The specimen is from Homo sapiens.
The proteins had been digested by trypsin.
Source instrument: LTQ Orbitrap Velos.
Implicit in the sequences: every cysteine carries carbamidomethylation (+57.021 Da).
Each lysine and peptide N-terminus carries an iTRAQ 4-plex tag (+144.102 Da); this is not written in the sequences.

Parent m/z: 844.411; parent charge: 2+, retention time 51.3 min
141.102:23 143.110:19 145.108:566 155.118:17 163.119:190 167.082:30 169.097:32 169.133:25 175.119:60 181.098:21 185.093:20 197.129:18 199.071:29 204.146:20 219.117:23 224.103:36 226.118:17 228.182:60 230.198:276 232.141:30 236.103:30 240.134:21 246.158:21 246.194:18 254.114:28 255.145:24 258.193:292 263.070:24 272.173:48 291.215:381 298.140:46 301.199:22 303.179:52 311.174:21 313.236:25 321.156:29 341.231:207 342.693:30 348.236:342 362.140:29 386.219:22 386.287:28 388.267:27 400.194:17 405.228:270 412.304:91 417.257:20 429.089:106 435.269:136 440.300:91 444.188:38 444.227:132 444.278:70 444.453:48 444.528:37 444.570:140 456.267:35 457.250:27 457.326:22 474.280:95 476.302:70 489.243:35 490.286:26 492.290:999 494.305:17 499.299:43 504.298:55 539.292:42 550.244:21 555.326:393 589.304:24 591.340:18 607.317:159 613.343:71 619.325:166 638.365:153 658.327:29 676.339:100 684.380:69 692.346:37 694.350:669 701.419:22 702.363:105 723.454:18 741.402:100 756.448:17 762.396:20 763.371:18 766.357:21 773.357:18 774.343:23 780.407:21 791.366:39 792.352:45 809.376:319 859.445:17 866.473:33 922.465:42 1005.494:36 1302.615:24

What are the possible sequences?
IM[Oxidation]VDM[Oxidation]LDSDGSGK (confident, 99%)

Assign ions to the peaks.
145.11 -> tag ion; 230.20 -> a1; 258.19 -> b1; 263.07 -> internal DM[Oxidation]; 291.22 -> y1; 341.23 -> b2-CH4SO; 348.24 -> y2; 362.14 -> internal M[Oxidation]VD; 405.23 -> b2; 417.26 -> y3-H2O; 435.27 -> y3; 440.30 -> b3-CH4SO; 474.28 -> y4-H2O; 476.30 -> a3; 492.29 -> y4; 504.30 -> b3; 555.33 -> b4-CH4SO; 589.30 -> y5-H2O; 607.32 -> y5; 619.33 -> b4; 676.34 -> y6-H2O; 694.35 -> y6; 702.36 -> b5-CH4SO; 766.36 -> b5; 791.37 -> y7-H2O; 792.35 -> y7-NH3; 809.38 -> y7; 922.47 -> y8; 1005.49 -> y9-CH4SO

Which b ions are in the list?
b1, b2, b3, b4 and b5.

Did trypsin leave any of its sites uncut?
There are none.

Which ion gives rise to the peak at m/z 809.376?
m/z 809.376 is assigned as y7, that is, the last 7 residues (DSDGSGK), charge 1+.

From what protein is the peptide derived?
Calpain-2 catalytic subunit (CAPN2, P17655), residues 579 to 591.